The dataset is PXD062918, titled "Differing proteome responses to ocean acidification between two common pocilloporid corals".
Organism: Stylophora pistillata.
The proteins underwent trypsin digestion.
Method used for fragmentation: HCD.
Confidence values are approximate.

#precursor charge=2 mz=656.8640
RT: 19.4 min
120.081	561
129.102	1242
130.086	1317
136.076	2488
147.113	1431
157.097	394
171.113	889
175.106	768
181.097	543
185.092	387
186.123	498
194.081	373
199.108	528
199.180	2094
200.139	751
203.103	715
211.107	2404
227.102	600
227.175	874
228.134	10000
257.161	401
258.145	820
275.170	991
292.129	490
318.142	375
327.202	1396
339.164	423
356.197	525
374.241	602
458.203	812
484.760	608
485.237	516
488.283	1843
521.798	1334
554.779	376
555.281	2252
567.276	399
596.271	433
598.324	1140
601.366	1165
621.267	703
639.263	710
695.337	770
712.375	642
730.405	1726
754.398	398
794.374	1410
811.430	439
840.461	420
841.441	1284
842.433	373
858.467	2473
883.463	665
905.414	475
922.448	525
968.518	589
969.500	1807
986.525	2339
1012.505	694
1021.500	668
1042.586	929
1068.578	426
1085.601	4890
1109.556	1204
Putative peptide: VQVQQEINVQK, 99%
Chemical formula: C56H97N17O19; Calculated mass: 1311.7147 Da; Cleavages seen: 9 of 10; Source protein: Coactosin-like protein (DBNL, A0A2B4S299); Residues: 163-173; Organism: Stylophora pistillata; Measured neutral mass: 1311.713 Da; Stretches of unproven order: V1-Q2
Assigned peaks: y1 at 147.11, y2 at 275.17, y3 at 374.24, y4 at 488.28, y5 at 601.37, y6 at 730.41, y7 at 858.47, y8 at 986.53, y9 at 1085.60, b2 at 228.13, b3 at 327.20, y1-H2O at 129.10, y1-NH3 at 130.09, y2-H2O at 257.16, y2-NH3 at 258.15, y7-H2O at 840.46, y7-NH3 at 841.44, y8-H2O at 968.52, y8-NH3 at 969.50, y8-H2O²⁺ at 484.76, y9-NH3 at 1068.58, y10-H2O²⁺ at 598.32, b2-NH3 at 211.11, b6-NH3 at 695.34, a2 at 200.14, VQQE internal at 485.24